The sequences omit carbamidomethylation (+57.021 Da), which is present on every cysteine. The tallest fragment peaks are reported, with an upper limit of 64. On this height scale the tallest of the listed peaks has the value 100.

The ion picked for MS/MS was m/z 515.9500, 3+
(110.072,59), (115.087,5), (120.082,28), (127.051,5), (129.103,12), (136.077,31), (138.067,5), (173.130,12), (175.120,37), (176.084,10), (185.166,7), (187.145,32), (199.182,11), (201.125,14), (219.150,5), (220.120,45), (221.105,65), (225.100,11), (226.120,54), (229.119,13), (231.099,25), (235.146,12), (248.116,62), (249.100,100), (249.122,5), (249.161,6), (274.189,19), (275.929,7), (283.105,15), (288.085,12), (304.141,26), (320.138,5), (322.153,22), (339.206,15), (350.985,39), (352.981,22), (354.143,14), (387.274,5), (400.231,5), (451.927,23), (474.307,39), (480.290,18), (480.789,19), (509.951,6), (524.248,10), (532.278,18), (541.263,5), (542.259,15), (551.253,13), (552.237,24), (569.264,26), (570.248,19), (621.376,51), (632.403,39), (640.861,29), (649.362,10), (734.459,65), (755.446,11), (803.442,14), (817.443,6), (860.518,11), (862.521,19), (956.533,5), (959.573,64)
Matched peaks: 175.120: y1 +R | 274.189: y2 +V | 387.274: y3 +I | 474.307: y4 +S | 621.376: y5 +F | 734.459: y6 +L | 862.521: y7 +Q | 959.573: y8 +P | 480.290: y8^2 | 640.861: y11^2 +PSH | 248.116: b2-H2O | 249.100: b2-NH3 | 569.264: b5-H2O | 570.248: b5-NH3 | 509.951: p-H2O^3 | 173.130: int(SI-CO) | 201.125: int(SI) | 225.100: int(SH) | 226.120: int(PQ) | 304.141: int(HPS-H2O) | 322.153: int(HPS) | 339.206: int(PQL) | 110.072: H immonium | 120.082: F immonium | 480.789: y8^2 isotope
Leading candidate: QHPSHPQLFSIVR (confident)
Mods: none | Chemical formula: C70H108N22O18 | Theoretical neutral mass: 1544.8212 Da | Precursor error: +4.5 ppm | Share of listed intensity explained: 57% | Bonds covered: 9 of 12 | Protein match: Folliculin (FLCN, Q8NFG4) | Residues: 110-122 | Precursor neutral mass: 1544.828 Da | Residues whose order the peaks leave open: Q1-H2, P3-H5

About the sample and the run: The biological source of the sample is Homo sapiens. Tandem mass spectra were obtained by HCD.